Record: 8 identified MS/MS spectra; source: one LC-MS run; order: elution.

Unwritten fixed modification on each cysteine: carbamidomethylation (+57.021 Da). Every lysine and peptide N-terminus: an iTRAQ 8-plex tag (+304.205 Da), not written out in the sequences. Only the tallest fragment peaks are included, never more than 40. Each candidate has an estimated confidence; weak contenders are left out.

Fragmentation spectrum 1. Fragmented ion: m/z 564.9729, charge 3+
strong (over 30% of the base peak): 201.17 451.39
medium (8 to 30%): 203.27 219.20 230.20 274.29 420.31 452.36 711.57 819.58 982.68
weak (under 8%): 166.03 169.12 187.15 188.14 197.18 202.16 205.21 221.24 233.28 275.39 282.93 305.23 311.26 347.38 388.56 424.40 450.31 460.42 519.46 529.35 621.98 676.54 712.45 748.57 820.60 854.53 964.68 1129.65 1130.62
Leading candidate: DVDNAYM[Oxidation]IK
How sure: 99%
Calculated mass: 1691.9014 Da | Protein: Keratin, type II cytoskeletal 2 epidermal (KRT2, P35908) | Measured neutral mass: 1691.897 Da
Identified fragments: 282.93 (y2^2+), 420.31 (b1), 451.39 (y1), 452.36 (y1 isotope), 519.46 (b2), 621.98 (b8^2+), 711.57 (y3), 712.45 (y3 isotope), 748.57 (b4), 819.58 (b5), 820.60 (b5 isotope), 964.68 (b6-H2O), 982.68 (b6), 1129.65 (b7), 1130.62 (b7 isotope)

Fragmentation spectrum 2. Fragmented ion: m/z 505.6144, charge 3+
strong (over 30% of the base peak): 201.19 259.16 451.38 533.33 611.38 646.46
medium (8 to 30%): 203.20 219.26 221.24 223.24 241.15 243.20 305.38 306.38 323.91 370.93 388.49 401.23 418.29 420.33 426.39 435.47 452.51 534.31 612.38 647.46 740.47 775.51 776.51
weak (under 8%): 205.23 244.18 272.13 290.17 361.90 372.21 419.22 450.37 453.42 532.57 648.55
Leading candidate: DLLEECK
How sure: 99%
Calculated mass: 1513.8272 Da | Protein: Ubiquitin carboxyl-terminal hydrolase 7 (Usp7, Q4VSI4) | Measured neutral mass: 1513.821 Da
Identified fragments: 306.38 (y2^2+), 323.91 (b3^2+), 370.93 (y3^2+), 388.49 (b4^2+), 420.33 (b1), 426.39 (y4-H2O^2+), 435.47 (y4^2+), 451.38 (y1), 452.51 (y1 isotope), 533.33 (b2), 534.31 (b2 isotope), 611.38 (y2), 612.38 (y2 isotope), 646.46 (b3), 647.46 (b3 isotope), 740.47 (y3), 775.51 (b4), 776.51 (b4 isotope)

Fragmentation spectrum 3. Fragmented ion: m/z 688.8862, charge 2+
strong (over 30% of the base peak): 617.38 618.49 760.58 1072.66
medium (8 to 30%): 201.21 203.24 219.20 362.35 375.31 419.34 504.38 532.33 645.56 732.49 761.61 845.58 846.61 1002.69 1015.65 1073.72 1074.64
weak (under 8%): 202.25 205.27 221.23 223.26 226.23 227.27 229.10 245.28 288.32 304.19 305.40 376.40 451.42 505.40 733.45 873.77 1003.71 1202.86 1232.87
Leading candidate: GGIIDLEAER
How sure: 99%
Calculated mass: 1375.7614 Da | Protein: Ring finger protein 25 (Rnf25, A0ABK0LA20) | Measured neutral mass: 1375.758 Da
Identified fragments: 304.19 (y2), 362.35 (b1), 375.31 (y3), 376.40 (y3 isotope), 419.34 (b2), 504.38 (y4), 505.40 (y4 isotope), 532.33 (b3), 617.38 (y5), 618.49 (y5 isotope), 645.56 (b4), 732.49 (y6), 760.58 (b5), 761.61 (b5 isotope), 845.58 (y7), 873.77 (b6), 1002.69 (b7), 1003.71 (b7 isotope), 1015.65 (y9), 1073.72 (b8), 1074.64 (b8 isotope), 1202.86 (b9)

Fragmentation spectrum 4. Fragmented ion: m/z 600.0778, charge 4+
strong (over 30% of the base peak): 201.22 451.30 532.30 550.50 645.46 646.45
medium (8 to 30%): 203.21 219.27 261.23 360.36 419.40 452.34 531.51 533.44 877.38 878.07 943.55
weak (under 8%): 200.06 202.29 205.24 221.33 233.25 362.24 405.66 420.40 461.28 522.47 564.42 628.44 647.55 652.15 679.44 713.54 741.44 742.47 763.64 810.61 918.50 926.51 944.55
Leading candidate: NLIPM[Oxidation]DPNGLSDPYVK
How sure: 99%
Calculated mass: 2396.2871 Da | Measured neutral mass: 2396.282 Da
Identified fragments: 419.40 (b1), 451.30 (y1), 452.34 (y1 isotope), 532.30 (b2), 533.44 (b2 isotope), 550.50 (y2), 645.46 (b3), 646.45 (b3 isotope), 713.54 (y3), 810.61 (y4), 877.38 (y13^2+)

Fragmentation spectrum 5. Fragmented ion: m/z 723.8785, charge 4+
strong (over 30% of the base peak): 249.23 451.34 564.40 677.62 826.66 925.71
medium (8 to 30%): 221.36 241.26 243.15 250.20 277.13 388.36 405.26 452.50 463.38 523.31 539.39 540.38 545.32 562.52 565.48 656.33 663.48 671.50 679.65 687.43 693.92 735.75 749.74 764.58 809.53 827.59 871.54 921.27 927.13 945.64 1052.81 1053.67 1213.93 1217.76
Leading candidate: TGEAYVQFEEPEM[Oxidation]ANQALLK
How sure: 90%
Calculated mass: 2891.4836 Da | Protein: G-rich sequence factor 1 (Grsf1, A0A8I6G4I5) | Measured neutral mass: 2891.485 Da
Identified fragments: 451.34 (y1), 452.50 (y1 isotope), 463.38 (b2), 564.40 (y2 or a3), 663.48 (b4), 677.62 (y3), 826.66 (b5), 827.59 (b5 isotope), 925.71 (b6), 1053.67 (b7)

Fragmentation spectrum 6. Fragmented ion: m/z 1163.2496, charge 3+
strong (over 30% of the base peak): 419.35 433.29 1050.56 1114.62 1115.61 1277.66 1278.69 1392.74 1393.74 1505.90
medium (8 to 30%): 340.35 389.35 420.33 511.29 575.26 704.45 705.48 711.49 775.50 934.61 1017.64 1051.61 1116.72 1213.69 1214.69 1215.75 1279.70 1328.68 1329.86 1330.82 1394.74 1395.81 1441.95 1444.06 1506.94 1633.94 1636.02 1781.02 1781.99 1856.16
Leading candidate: QRDTEM[Oxidation]GQQSLLFQIDYPEIAEGVM[Oxidation]PR
How sure: 90%
Calculated mass: 3486.7066 Da | Measured neutral mass: 3486.727 Da
Identified fragments: 419.35 (y3), 433.29 (b1), 575.26 (y5), 704.45 (y6 or b3), 775.50 (y7), 934.61 (b5), 1017.64 (y9), 1114.62 (y10), 1115.61 (y10 isotope), 1277.66 (y11), 1278.69 (y11 isotope), 1505.90 (y13), 1506.94 (y13 isotope), 1633.94 (y14), 1781.02 (y15), 1781.99 (y15 isotope)

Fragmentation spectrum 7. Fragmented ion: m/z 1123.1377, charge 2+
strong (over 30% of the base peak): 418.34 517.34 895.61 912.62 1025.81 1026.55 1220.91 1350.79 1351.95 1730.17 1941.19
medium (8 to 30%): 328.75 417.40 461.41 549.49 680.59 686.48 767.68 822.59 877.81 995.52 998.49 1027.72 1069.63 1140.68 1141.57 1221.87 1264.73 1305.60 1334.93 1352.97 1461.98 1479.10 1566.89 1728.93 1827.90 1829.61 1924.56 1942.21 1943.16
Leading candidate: LVYSQPLDLPEAVEVIR
How sure: 99%
Calculated mass: 2244.2672 Da | Protein: Dmx-like 2 (Dmxl2, F1M3W5) | Measured neutral mass: 2244.261 Da
Identified fragments: 418.34 (b1), 517.34 (b2), 680.59 (b3), 686.48 (y6), 767.68 (b4), 877.81 (b5-H2O), 895.61 (b5), 912.62 (y8), 1025.81 (y9), 1140.68 (y10), 1141.57 (y10 isotope), 1220.91 (b8), 1221.87 (b8 isotope), 1350.79 (y12), 1351.95 (y12 isotope), 1461.98 (y13-NH3), 1479.10 (y13), 1728.93 (y15), 1730.17 (b13), 1827.90 (y16), 1941.19 (b15-NH3), 1942.21 (b15-NH3 isotope)

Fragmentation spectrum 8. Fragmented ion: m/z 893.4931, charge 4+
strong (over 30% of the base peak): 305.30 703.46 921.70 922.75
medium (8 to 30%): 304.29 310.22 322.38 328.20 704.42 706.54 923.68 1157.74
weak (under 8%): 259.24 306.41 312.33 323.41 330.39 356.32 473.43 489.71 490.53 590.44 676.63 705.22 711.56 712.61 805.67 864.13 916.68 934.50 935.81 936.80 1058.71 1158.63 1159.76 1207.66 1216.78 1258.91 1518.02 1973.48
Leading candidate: GEVLPEEVTEESLEESVGKPLYLIFR
How sure: 90%
Calculated mass: 3569.9330 Da | Protein: Integrator complex subunit 3 (Ints3, D3ZUT9) | Measured neutral mass: 3569.943 Da
Identified fragments: 304.29 (y2-H2O), 305.30 (y2-NH3), 322.38 (y2), 356.32 (y5^2+), 473.43 (b2-H2O), 590.44 (b3), 703.46 (b4), 704.42 (b4 isotope), 711.56 (y5), 805.67 (y18^3+), 921.70 (y7), 922.75 (y7 isotope), 1058.71 (b7), 1157.74 (b8), 1158.63 (b8 isotope), 1207.66 (y18^2+), 1258.91 (b9)

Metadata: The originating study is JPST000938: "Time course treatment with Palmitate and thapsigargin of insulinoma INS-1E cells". The sample material stems from Rattus rattus. Sample details: material: INS-1E insulinoma cells; strain: INS-1E. The proteins had been digested by trypsin. MS instrument: LTQ Orbitrap Velos | fragmentation: CID. The fragment scans are low resolution (about ±0.5 m/z).